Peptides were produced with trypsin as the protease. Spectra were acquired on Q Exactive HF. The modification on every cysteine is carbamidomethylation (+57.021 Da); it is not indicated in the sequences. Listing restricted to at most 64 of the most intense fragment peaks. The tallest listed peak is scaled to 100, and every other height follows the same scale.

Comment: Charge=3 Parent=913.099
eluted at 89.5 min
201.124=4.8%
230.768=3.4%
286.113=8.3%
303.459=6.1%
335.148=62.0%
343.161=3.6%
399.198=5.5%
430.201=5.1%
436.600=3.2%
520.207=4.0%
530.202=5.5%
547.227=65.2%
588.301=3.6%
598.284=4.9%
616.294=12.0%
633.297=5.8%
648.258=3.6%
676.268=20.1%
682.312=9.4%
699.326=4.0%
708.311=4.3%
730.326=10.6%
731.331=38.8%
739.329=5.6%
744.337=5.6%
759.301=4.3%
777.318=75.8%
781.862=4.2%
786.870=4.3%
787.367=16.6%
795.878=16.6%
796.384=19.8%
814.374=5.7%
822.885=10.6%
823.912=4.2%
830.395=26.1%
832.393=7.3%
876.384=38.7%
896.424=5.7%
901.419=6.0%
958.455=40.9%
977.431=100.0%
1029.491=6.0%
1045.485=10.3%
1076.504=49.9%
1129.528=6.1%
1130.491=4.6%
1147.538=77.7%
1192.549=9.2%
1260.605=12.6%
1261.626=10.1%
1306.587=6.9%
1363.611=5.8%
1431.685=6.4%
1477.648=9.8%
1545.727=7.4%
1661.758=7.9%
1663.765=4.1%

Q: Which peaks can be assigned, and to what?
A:
335.148,y2 +CR
547.227,y4 +PD
676.268,y5 +E
777.318,y6 +T
876.384,y7 +V
977.431,y8 +T
1076.504,y9 +V
1147.538,y10 +A
1260.605,y11 +I
1431.685,y13 +GN
1545.727,y14 +N
430.201,b4
616.294,b6 +SV
731.331,b7 +D
830.395,b8 +V
958.455,b9 +Q
1045.485,b10 +S
1192.549,b11 +F
1306.587,b12 +N
1363.611,b13 +G
682.312,b13^2
1477.648,b14 +N
739.329,b14^2
795.878,b15^2 +I
1661.758,b16 +A
530.202,y4-NH3
759.301,y6-H2O
1129.528,y10-H2O
598.284,b6-H2O
730.326,b14-H2O^2
786.870,b15-H2O^2
787.367,b15-NH3^2
822.885,b16-NH3^2
201.124,int. VT
286.113,int. NGN
343.161,int. DVQ
399.198,int. NGNI
796.384,b15^2 iso1

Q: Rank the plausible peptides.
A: GRSESVDVQSFNGNIAVTVTEPDCR (very strong, 99%)

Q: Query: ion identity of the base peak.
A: m/z 977.431 = y8; the last 8 residues (TVTEPDCR), charge 1+.

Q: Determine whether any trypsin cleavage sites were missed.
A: Yes: after R2 (1 in all).